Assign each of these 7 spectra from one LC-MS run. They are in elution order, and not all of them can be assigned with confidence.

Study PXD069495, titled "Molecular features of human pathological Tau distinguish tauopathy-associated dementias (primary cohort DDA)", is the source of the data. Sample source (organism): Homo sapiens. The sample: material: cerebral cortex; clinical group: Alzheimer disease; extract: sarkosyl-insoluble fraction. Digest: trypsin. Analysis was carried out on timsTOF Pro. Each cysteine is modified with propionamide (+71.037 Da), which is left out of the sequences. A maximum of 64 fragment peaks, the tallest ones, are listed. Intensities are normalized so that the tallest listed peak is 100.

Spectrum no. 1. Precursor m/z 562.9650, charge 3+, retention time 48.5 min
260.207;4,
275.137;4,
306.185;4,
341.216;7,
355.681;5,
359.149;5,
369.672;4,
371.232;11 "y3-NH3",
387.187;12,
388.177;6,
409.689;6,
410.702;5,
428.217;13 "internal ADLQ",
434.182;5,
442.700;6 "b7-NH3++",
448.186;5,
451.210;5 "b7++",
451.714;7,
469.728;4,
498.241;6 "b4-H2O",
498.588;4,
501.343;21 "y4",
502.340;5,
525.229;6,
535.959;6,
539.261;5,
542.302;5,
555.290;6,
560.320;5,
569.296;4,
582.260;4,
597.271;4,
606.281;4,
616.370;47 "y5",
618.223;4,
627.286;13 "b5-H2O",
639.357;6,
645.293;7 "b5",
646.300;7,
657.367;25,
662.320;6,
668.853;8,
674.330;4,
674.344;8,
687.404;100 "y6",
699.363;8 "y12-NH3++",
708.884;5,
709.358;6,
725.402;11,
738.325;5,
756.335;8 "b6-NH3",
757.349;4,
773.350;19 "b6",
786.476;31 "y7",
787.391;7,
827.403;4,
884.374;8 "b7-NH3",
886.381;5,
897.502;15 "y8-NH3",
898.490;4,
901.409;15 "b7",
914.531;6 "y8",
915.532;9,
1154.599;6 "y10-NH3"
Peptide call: (+27.99)-LMDKEQQVADLQLK, very weak

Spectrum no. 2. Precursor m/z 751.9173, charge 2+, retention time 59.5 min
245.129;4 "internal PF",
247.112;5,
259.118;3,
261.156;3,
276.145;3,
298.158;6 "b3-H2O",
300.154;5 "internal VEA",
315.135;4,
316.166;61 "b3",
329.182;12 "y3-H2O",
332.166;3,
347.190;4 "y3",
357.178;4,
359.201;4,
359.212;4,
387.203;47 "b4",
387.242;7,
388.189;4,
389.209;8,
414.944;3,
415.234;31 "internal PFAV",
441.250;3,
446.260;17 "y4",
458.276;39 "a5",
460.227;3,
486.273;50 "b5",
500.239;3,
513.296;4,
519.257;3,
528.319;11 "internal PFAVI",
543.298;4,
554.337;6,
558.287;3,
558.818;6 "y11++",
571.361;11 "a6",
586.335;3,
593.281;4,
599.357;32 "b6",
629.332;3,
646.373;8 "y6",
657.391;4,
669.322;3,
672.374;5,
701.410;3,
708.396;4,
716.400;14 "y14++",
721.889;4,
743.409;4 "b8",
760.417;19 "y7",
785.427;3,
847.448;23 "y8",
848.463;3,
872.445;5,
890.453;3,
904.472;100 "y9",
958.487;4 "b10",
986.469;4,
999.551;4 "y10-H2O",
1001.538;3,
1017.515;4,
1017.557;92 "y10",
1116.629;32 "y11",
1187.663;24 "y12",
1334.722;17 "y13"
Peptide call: APFAVIGSNTVVEAK, very strong
Precursor mass error: +4.0 ppm | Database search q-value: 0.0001

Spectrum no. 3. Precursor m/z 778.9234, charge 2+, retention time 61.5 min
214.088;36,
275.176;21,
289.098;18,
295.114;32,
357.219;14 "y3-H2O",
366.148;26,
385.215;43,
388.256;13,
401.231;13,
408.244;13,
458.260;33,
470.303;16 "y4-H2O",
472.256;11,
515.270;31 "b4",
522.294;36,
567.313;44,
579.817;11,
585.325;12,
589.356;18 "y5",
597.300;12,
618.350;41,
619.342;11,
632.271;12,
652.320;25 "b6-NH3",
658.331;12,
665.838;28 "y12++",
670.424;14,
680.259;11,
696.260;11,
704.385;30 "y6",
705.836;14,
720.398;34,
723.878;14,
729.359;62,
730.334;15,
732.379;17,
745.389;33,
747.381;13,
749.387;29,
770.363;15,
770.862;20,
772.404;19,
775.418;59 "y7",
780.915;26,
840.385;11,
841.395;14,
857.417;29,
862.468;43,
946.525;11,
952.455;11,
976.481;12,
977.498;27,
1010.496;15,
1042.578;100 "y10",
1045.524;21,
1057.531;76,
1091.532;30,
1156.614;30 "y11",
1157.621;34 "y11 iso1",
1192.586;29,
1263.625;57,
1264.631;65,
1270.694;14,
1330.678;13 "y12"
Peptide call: LLCNPGLADTIVEK, strong
Precursor mass error: +2.7 ppm | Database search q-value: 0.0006

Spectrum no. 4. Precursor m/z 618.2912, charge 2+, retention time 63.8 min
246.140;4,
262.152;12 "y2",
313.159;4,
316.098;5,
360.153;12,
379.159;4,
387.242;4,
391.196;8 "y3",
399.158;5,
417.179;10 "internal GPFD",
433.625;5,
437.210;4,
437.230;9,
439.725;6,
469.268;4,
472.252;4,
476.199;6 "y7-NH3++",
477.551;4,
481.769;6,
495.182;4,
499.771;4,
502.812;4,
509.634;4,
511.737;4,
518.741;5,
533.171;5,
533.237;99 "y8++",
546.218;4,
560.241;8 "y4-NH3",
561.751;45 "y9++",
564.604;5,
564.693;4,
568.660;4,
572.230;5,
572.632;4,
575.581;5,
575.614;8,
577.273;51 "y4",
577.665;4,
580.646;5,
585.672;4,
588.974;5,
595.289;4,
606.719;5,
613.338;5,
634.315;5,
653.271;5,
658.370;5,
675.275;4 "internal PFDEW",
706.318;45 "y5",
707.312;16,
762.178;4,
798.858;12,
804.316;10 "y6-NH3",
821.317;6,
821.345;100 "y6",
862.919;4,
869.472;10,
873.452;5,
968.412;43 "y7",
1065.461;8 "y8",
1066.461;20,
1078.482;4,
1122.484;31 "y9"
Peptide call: LGPFDEWESR, very strong
Precursor mass error: +4.8 ppm | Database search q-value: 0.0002

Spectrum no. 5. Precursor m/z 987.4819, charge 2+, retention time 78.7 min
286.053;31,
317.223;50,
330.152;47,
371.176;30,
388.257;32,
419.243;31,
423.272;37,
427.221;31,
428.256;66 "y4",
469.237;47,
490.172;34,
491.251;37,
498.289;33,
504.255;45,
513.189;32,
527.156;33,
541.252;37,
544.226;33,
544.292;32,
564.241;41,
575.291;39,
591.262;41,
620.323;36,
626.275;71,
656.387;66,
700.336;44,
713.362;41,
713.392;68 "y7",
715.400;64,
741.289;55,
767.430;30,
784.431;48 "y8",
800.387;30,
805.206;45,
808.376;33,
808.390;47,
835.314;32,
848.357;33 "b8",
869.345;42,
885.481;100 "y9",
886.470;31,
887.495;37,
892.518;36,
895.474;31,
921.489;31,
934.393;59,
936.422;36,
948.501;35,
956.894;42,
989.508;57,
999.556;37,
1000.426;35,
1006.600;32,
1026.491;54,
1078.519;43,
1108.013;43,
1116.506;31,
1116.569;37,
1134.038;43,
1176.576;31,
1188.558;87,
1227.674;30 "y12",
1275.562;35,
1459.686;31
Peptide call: (+27.99)-ACGDSTLTQITAGLDPVGR, weak

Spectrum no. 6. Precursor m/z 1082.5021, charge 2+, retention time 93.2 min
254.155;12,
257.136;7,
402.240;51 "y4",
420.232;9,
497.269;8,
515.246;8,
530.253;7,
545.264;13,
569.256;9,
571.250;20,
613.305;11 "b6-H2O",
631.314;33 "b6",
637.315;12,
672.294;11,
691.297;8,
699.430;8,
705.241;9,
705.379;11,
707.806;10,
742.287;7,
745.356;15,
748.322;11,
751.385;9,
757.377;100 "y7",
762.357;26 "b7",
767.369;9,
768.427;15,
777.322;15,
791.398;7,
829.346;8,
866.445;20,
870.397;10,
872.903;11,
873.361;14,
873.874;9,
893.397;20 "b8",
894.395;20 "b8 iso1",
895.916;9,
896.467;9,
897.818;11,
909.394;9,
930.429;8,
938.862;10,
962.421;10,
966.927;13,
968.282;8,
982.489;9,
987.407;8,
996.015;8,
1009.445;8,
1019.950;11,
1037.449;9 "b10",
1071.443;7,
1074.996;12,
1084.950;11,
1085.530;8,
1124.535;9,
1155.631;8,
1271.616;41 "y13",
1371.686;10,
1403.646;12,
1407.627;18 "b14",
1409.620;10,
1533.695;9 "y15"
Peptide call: N(+0.98)GMTLLMMGSADALPEEPSAK, moderate

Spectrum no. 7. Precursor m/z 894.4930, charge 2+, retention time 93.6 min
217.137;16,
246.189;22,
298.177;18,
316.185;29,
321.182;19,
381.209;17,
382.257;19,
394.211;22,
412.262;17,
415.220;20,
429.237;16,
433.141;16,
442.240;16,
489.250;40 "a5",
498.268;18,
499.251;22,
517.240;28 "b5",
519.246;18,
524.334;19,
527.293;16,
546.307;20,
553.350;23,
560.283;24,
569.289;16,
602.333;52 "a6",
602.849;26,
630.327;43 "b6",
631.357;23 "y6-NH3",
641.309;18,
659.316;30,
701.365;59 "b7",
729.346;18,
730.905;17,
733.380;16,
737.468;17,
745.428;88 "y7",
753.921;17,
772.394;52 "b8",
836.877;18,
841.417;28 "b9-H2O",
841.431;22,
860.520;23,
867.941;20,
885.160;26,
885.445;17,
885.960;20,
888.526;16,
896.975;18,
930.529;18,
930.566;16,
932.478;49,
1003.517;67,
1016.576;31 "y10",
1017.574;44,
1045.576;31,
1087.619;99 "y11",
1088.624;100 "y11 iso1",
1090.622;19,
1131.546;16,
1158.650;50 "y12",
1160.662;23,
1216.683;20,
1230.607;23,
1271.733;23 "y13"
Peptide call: AICSALAASALPALVMSK, weak